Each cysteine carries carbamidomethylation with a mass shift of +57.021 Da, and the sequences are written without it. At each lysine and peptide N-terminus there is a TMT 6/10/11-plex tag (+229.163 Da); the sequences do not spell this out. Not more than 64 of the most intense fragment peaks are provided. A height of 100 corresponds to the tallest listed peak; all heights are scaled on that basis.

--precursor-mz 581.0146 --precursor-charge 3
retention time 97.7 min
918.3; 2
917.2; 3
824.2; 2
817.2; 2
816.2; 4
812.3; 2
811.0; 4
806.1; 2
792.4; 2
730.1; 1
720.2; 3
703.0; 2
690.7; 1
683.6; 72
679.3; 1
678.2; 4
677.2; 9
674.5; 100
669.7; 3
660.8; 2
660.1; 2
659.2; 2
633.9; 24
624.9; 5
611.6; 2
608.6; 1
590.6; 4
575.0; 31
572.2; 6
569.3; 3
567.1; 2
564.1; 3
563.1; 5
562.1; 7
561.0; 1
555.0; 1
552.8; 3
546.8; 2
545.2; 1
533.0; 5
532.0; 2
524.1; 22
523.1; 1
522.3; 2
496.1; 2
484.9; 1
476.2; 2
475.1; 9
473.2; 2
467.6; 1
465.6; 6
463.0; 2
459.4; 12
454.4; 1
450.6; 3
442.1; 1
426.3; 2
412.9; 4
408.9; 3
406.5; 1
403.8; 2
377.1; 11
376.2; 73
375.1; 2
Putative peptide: VLFNITFDSVK (confidence 0.99)
Monoisotopic mass: 1740.0228 Da; Source protein: Chaperone Ric-8A (Ric8a, Q3TIR3); Location: 226-236; Protein's organism: Mus musculus; Precursor neutral mass: 1740.022 Da; Residues the ladder does not order: V1-I5
Assignments:
- y1+, 376.2
- y2+, 475.1
- y3+, 562.1
- y4+, 677.2
- y6++, 463.0
- b5+, 816.2
- b6+, 917.2
- b6++, 459.4
- b9++, 633.9
- b10++, 683.6
- b10-H2O++, 674.5
- b7-H2O++ or b7-NH3++, 524.1
- p-H2O+++, 575.0
- y1+ isotope, 377.1
- y2+ isotope, 476.2
- y4+ isotope, 678.2
- b5+ isotope, 817.2
- b6+ isotope, 918.3

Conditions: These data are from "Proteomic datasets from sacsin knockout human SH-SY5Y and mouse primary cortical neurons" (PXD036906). Taxon: Mus musculus. The proteins had been digested by trypsin. Fragmentation mode: CID. Low-resolution MS/MS; allow 0.5 m/z on fragment masses.